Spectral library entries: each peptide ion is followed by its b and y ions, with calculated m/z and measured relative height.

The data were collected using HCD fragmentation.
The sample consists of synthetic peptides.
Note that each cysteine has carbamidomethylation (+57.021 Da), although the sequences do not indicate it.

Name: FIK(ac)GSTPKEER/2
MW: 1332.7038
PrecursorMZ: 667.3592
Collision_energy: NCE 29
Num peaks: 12
175.119 170 y1
261.160 90 b2
304.162 110 y2
431.265 230 b3
433.204 40 y3
537.283 999 y9(2+)
593.825 240 y10(2+)
658.352 629 y5
759.400 110 y6
846.432 160 y7
903.453 789 y8
1073.559 500 y9

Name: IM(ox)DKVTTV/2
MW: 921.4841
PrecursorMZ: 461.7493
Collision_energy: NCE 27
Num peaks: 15
118.086 522 y1
219.134 666 y2
261.127 178 b2
320.182 67 y3
352.686 89 b6(2+)
376.154 78 b3
403.210 244 b7(2+)
405.207 78 y7(2+)
504.249 111 b4
547.345 89 y5
603.317 289 b5
662.372 921 y6
704.365 466 b6
805.412 355 b7
809.407 999 y7

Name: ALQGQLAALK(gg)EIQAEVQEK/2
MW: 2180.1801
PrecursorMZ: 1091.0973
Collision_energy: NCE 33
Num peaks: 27
147.113 110 y1
185.128 350 b2
276.155 240 y2
313.187 460 b3
370.208 500 b4
404.214 500 y3
498.267 529 b5
503.282 649 y4
611.351 539 b6
632.325 500 y5
682.388 350 b7
703.362 849 y6
753.425 390 b8
831.421 639 y7
866.509 220 b9
944.505 659 y8
1073.547 999 y9
1108.647 80 b10
1237.690 120 b11
1315.685 969 y10
1350.774 100 b12
1428.769 779 y11
1478.833 90 b13
1499.806 869 y12
1570.844 869 y13
1683.928 260 y14
1869.008 100 y16

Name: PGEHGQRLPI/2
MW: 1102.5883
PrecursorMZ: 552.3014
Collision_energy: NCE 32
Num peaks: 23
132.102 40 y1
155.081 190 b2
229.155 669 y2
284.124 220 b3
342.239 40 y3
381.686 340 b7(2+)
410.743 679 y7(2+)
421.183 160 b4
438.228 310 b8(2+)
475.264 80 y8(2+)
478.204 50 b5
486.754 210 b9(2+)
498.340 110 y4
503.775 380 y9(2+)
606.263 50 b6
626.398 150 y5
683.420 999 y6
762.364 160 b7
820.479 420 y7
875.448 230 b8
949.521 90 y8
972.501 10 b9
1006.543 270 y9

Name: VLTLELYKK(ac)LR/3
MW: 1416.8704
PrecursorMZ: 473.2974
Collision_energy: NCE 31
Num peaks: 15
175.119 50 y1
213.160 140 b2
288.203 50 y2
375.237 40 y5(2+)
431.779 90 y6(2+)
458.309 130 y3
496.300 250 y7(2+)
552.842 240 y8(2+)
586.404 200 y4
603.366 999 y9(2+)
659.908 370 y10(2+)
749.467 320 y5
862.551 250 y6
991.594 320 y7
1104.678 60 y8

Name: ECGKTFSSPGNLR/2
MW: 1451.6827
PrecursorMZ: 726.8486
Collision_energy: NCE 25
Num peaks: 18
175.119 130 y1
290.081 210 b2
475.197 150 b4
553.801 70 y10(2+)
556.320 360 y5
576.245 170 b5
582.312 260 y11(2+)
643.352 230 y6
662.327 370 y12(2+)
723.313 200 b6
730.384 559 y7
810.345 60 b7
877.453 659 y8
897.377 90 b8
978.500 999 y9
1106.595 60 y10
1163.617 270 y11
1278.578 60 b12

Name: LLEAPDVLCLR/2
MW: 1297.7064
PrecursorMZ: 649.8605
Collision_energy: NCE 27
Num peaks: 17
175.119 20 y1
227.175 460 b2
288.203 20 y2
356.218 270 b3
427.255 140 b4
436.737 320 y7(2+)
448.234 60 y3
472.255 80 y8(2+)
536.776 10 y9(2+)
561.318 90 y4
593.318 30 y10(2+)
660.386 80 y5
775.413 50 y6
872.466 999 y7
943.503 310 y8
1072.546 490 y9
1185.630 30 y10